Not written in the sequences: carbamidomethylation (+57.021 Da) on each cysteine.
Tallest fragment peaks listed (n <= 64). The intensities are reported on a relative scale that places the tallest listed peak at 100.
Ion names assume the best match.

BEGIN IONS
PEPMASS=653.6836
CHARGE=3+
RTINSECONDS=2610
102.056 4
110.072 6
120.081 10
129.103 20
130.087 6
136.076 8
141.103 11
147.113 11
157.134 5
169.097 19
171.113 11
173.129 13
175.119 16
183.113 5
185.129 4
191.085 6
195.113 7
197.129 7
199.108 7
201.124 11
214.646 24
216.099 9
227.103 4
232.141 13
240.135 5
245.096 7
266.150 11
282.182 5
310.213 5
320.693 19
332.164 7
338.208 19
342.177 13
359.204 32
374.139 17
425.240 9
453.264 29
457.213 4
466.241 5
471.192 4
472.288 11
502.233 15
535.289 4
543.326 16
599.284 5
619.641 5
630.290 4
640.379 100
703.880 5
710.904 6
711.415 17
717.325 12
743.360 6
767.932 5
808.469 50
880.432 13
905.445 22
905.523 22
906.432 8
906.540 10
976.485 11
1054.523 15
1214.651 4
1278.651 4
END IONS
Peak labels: 175.12 [y1 +R]; 359.20 [y3 +PS]; 472.29 [y4 +I]; 543.33 [y5 +A]; 640.38 [y6 +P]; 320.69 [y6(2+)]; 711.42 [y7 +A]; 808.47 [y8 +P]; 905.52 [y9 +P]; 453.26 [y9(2+)]; 1278.65 [y12 +PM(+15.99)E]; 703.88 [y13(2+) +K]; 338.21 [b3 +(-17.03)-QLL]; 425.24 [b4 +S]; 1054.52 [b9]; 342.18 [y3-17]; 1214.65 [y12-64]; 535.29 [b5-18]; 197.13 [a2]; 310.21 [a3]; 141.10 [internal PA-28]; 157.13 [internal AI-28]; 169.10 [internal PA]; 173.13 [internal LS-28]; 183.11 [internal LS-18]; 185.13 [internal AI]; 195.11 [internal PP]; 199.11 [internal EP-28]; 201.12 [internal LS]; 216.10 [internal SQ]; 227.10 [internal EP]; 240.14 [internal APA]; 245.10 [internal PM(+15.99)]; 266.15 [internal PPA]; 282.18 [internal PAI]; 374.14 [internal PM(+15.99)E]; 471.19 [internal PM(+15.99)EP]; 502.23 [internal KPM(+15.99)E]; 102.06 [imm(E)]
Matches:
1. (-17.03)-QLLSQKPM(+15.99)EPPAPAIPSR | 99%
Modifications: cyclisation to pyroglutamate on the N-terminus and oxidation on M8
Theoretical neutral mass: 1958.0295 Da
Cleavages seen: 12 of 17
Measured neutral mass: 1958.029 Da
Order not fixed by the main ion series: Q1-L3, P7-E9, P16-S17

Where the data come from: Conditions of this sample: material: SDS-PAGE gel band of immunoprecipitate; treatment: immunoprecipitation with monoclonal antibody; extract: antibody pull-down, in-gel digest. Peptides were generated by digestion with trypsin. The data were collected using HCD fragmentation.